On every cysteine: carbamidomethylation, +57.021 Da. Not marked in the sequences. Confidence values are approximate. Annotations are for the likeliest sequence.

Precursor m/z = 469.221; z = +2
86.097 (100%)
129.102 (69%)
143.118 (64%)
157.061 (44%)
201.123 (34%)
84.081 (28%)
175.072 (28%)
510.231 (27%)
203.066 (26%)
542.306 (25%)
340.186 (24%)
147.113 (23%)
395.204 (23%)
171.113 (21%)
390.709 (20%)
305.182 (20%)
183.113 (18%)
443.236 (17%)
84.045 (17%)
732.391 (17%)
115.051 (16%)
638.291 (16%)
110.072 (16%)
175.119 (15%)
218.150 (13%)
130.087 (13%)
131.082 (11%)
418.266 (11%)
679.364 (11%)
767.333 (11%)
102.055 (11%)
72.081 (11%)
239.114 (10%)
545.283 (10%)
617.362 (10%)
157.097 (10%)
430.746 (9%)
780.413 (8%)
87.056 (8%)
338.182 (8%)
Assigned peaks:
ion	m/z
Imm-E-H2O	84.045
Imm-L/I	86.097
Imm-E	102.055
a2	143.118
b2	171.113
y1	175.119
y2	338.182
y3	395.204
y4	510.231
y5	638.291
y6	767.333
Peptide call: GLEQN[Deamidated]GYR
Confidence: very strong, 99%
Mods: deamidation on N5
Molecular formula: C39H60N12O15
Calculated monoisotopic mass: 936.4301 Da
Intensity explained: 36%
Backbone bonds with an ion: 6 of 7
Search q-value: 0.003
Protein: Uncharacterized protein (PBR_1252, D8DTK1)
Organism: Segatella baroniae
Measured neutral mass: 936.427 Da
Residues whose order the peaks leave open: G1-L2

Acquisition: Organism(s): Segatella baroniae B14. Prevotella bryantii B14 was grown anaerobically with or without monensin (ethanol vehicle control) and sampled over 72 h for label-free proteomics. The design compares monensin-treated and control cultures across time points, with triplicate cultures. Sample conditions: strain: B14; material: cells; medium: M2-B. Digestion enzyme: trypsin. MS instrument: Q Exactive HF | fragmentation: HCD.